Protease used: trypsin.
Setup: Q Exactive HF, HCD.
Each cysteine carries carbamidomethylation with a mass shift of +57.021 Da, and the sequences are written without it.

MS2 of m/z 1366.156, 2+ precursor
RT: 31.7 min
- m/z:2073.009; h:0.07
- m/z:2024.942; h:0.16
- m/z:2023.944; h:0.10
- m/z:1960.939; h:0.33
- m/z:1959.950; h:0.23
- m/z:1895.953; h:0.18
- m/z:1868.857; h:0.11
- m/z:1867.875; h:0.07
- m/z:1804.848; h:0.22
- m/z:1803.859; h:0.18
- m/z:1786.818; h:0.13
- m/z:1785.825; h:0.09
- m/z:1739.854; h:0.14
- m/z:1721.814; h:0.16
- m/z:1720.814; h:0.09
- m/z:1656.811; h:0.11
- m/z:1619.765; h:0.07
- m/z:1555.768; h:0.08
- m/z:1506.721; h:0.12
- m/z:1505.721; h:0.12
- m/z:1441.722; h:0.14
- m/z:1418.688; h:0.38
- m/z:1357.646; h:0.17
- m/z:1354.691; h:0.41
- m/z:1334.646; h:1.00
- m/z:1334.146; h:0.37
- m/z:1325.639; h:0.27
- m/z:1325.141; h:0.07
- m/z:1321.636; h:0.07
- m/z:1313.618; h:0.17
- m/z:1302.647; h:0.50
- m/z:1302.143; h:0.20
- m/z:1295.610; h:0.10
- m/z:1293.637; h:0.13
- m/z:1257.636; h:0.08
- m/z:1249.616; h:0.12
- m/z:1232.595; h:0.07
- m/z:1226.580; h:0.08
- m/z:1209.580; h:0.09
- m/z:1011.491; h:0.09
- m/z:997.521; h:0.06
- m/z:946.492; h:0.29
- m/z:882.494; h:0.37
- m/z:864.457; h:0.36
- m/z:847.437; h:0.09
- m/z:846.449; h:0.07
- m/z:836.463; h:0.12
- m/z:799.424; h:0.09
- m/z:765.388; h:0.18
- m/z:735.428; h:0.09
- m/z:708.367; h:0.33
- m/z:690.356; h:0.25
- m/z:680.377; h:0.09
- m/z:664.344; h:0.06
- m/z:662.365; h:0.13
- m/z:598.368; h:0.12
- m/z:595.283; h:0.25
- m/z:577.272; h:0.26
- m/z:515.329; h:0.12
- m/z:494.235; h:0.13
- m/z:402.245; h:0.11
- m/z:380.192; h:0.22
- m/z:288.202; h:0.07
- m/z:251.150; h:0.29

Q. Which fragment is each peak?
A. 288.202 = y2+ +LR; 402.245 = y3+ +N; 515.329 = y4+ +L; 662.365 = y5+ +M(+15.99); 799.424 = y6+ +H; 946.492 = y7+ +F; 1321.636 = y10+ +PYD; 1418.688 = y11+ +P; 1505.721 = y12+ +S; 1619.765 = y13+ +N; 1720.814 = y14+ +T; 2023.944 = y17+ +GVM(+15.99); 251.150 = b2+ +LH; 380.192 = b3+ +E; 494.235 = b4+ +N; 595.283 = b5+ +T; 708.367 = b6+ +I; 765.388 = b7+ +G; 864.457 = b8+ +V; 1011.491 = b9+ +M(+15.99); 1226.580 = b11+ +TN; 1313.618 = b12+ +S; 1785.825 = b16+; 598.368 = y5-CH4SO+; 735.428 = y6-CH4SO+; 882.494 = y7-CH4SO+; 997.521 = y8-CH4SO+; 1257.636 = y10-CH4SO+; 1354.691 = y11-CH4SO+; 1441.722 = y12-CH4SO+; 1555.768 = y13-CH4SO+; 1656.811 = y14-CH4SO+; 2073.009 = y18-CH4SO+; 577.272 = b5-H2O+; 690.356 = b6-H2O+; 846.449 = b8-H2O+; 847.437 = b8-NH3+; 1249.616 = b12-CH4SO+; 1295.610 = b12-H2O+; 1721.814 = b16-CH4SO+; 836.463 = a8+; 1334.146 = prec-CH4SO++; 1357.646 = prec-NH3++; 1334.646 = prec-CH4SO++ 13C; 1506.721 = y12+ 13C; 1786.818 = b16+ 13C; 2024.942 = y17+ 13C

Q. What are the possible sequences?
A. LHENTIGVM(+15.99)TNSPPYDFHM(+15.99)LNLR
P(correct): 98%

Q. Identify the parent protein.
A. Choloylglycine hydrolase/NAAA C-terminal domain-containing protein (PMEA_00025239, A0AAU9XLN9, Pocillopora meandrina), residues 192 to 214; number of other genes with the same peptide: 1.

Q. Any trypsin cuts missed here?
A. None were missed.

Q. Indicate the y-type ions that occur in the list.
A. y2, y3, y4, y5, y6, y7, y10, y11, y12, y13, y14 and y17.

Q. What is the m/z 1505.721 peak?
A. The ion y12+ gives the peak at m/z 1505.721; it corresponds to the last 12 residues (SPPYDFHMLNLR), charge 1+.